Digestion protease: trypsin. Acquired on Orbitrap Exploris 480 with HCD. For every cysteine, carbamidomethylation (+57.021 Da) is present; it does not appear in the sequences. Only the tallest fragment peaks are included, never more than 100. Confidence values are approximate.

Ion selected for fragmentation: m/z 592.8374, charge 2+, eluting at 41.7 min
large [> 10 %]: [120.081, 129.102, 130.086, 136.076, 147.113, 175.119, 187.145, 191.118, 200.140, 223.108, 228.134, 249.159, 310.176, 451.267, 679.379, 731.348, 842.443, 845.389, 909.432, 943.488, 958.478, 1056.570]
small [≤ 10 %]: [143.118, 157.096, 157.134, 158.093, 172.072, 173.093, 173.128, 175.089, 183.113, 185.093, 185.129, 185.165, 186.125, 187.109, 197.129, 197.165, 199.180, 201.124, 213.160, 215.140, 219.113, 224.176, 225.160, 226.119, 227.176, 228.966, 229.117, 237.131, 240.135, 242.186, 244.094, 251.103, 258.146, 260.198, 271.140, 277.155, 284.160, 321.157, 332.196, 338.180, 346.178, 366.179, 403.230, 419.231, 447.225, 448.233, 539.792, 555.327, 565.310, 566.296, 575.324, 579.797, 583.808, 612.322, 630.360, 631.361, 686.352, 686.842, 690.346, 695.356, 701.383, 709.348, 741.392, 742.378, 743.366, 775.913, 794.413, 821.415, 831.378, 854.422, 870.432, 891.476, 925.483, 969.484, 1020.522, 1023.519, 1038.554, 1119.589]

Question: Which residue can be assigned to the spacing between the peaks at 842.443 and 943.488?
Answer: The two peaks differ by 101.045; this matches threonine (T), residue mass 101.048.

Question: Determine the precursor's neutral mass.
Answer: Result 1183.660 Da; calc: (m/z − 1.00728) × 2.

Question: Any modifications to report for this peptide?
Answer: No, none to report.

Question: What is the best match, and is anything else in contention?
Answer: KLTYLDLYR (confident, 99%)

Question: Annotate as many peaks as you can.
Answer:
175.12 y1
338.18 y2
451.27 y3
566.30 y4
679.38 y5
842.44 y6
943.49 y7
1056.57 y8
242.19 b2
158.09 y1-NH3
321.16 y2-NH3
925.48 y7-H2O
1038.55 y8-H2O
224.18 b2-H2O
225.16 b2-NH3
136.08 imm. Y